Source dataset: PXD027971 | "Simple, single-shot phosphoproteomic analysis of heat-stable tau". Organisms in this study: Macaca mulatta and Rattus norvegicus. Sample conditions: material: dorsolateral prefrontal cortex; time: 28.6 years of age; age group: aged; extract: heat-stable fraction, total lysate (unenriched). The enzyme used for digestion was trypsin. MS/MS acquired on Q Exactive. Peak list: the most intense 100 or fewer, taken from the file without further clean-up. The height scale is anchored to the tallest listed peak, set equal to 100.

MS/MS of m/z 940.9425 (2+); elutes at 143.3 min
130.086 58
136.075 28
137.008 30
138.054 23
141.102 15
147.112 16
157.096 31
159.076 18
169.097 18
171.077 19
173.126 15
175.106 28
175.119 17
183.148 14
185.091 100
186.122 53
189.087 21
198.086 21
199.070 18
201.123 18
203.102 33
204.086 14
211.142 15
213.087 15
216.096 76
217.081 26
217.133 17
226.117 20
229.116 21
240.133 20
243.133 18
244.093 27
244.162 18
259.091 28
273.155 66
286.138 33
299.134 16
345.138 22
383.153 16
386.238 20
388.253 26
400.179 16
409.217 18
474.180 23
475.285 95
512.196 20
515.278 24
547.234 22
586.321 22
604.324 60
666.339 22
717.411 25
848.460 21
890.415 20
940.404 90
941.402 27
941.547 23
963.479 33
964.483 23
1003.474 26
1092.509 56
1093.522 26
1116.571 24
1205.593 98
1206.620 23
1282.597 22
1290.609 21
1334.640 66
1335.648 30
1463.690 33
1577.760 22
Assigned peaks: 175.11 is a2 | 185.09 is b2-H2O | 186.12 is int GK | 189.09 is int ES-CO | 198.09 is int TN-H2O | 199.07 is int ES-H2O | 203.10 is b2 | 216.10 is int TN | 217.08 is int ES | 243.13 is int EL | 244.09 is int NE | 259.09 is int EE | 273.16 is int SGK | 286.14 is b3-H2O | 345.14 is int TNE | 386.24 is int SGKL | 388.25 is y4 | 400.18 is b4-H2O | 474.18 is int TNEE | 475.29 is y5 | 547.23 is b5 | 586.32 is y6-H2O | 604.32 is y6 | 717.41 is y7 | 848.46 is y8 | 890.42 is y16++ | 963.48 is y9 | 964.48 is y9 isotope | 1092.51 is y10 | 1093.52 is y10 isotope | 1205.59 is y11 | 1334.64 is y12 | 1335.65 is y12 isotope | 1463.69 is y13
Interpretation: TTTNEELEDMLESGKLA (0.99)
Monoisotopic mass: 1879.8721 Da
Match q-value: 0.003
Observed mass: 1879.870 Da
Termini: one end was not made by the enzyme
Residues whose order the peaks leave open: T3-N4, G14-A17